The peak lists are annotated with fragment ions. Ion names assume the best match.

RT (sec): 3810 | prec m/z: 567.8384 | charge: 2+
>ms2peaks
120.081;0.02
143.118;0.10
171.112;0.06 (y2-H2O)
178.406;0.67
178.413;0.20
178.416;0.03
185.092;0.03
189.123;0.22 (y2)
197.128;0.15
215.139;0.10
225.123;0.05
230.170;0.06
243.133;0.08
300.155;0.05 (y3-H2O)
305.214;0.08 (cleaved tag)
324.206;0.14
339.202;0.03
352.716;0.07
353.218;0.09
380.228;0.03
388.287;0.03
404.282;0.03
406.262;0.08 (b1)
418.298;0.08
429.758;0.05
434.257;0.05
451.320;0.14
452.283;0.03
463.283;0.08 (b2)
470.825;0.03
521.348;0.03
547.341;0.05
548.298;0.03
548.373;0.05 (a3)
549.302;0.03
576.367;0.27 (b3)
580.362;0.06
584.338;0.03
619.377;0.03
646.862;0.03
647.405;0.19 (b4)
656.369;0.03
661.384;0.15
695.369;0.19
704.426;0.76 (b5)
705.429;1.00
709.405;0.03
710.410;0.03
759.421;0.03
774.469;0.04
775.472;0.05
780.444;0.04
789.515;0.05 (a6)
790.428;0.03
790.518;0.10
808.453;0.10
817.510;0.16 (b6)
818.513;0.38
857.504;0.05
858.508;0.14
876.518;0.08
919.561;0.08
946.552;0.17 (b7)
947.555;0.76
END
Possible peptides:
1) (+304.21)-TGLAGLEIG | very strong
Modified residues: a TMTpro tag on the N-terminus | Formula: C44[13C]7H88N10[15N]2O16 | Theoretical neutral mass: 1133.6617 Da | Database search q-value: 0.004 | Protein match: Very-long-chain 3-oxoacyl-CoA reductase (HSD17B12, Q53GQ0) | Protein's organism: Homo sapiens | Precursor neutral mass: 1133.662 Da | Order not fixed by the main ion series: I8-G9

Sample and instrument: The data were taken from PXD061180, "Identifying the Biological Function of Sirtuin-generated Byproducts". Sample: Homo sapiens. Experimental condition: strain: HCT116; material: cell lysate; extract: soluble fraction after 48-58 °C heat gradient; multiplexed treatments: water control, O-acetyl-ADP-ribose, ADP-ribose, nicotinamide, NAD, AMP (1 mM each). The protein sample was treated with trypsin for digestion. Fragmentation by HCD; spectra measured on Orbitrap Fusion Lumos.